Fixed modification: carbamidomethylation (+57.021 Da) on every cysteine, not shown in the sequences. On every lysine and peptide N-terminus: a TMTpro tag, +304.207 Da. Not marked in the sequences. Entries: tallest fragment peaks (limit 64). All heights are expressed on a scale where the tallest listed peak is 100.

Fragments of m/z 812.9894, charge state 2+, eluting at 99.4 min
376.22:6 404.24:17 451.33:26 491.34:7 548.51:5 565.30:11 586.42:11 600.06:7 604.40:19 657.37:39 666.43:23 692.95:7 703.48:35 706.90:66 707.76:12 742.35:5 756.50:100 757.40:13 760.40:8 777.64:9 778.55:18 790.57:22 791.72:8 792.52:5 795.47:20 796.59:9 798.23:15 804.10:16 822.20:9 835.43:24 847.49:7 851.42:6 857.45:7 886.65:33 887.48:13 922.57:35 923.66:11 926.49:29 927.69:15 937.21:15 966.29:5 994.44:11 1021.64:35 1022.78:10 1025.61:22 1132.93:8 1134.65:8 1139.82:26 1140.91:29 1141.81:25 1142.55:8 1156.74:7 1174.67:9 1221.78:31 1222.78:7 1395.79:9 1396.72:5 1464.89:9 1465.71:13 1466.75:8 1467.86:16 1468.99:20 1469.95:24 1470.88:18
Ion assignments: 451.33 = y1+, 778.55 = y4+, 835.43 = y5+, 922.57 = y6+, 1021.64 = y7+, 1134.65 = y8+, 1221.78 = y9+, 404.24 = b1+, 491.34 = b2+, 604.40 = b3+, 703.48 = b4+, 790.57 = b5+, 847.49 = b6+, 1174.67 = b9+, 760.40 = y4-H2O+, 586.42 = b3-H2O+, 926.49 = b7-H2O+, 1156.74 = b9-H2O+, 376.22 = a1+, 804.10 = prec-H2O++, 791.72 = b5+ M+1, 923.66 = y6+ M+1, 927.69 = b7-H2O+ M+1, 1022.78 = y7+ M+1, 1222.78 = y9+ M+1
What it could be:
1. VSIVSGPTEK, probability 0.99
Precursor mass error: -3.1 ppm
Species: Homo sapiens
Neutral mass: 1623.964 Da
Order taken from the database: P7-E9

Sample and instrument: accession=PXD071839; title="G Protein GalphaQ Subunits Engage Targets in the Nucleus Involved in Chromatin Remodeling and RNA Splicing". The sample originates from Homo sapiens. Conditions of this sample: strain: HEK293A; material: cells; extract: streptavidin pulldown of biotinylated proteins; multiplexed conditions: Galphaq(Q209L)-TurboID, Galphaq(wild type)-TurboID, TurboID-CaaX control. The enzyme used for digestion was trypsin. Instrument = Orbitrap Fusion; fragmentation = CID. Expect fragment mass errors of up to 0.5 m/z.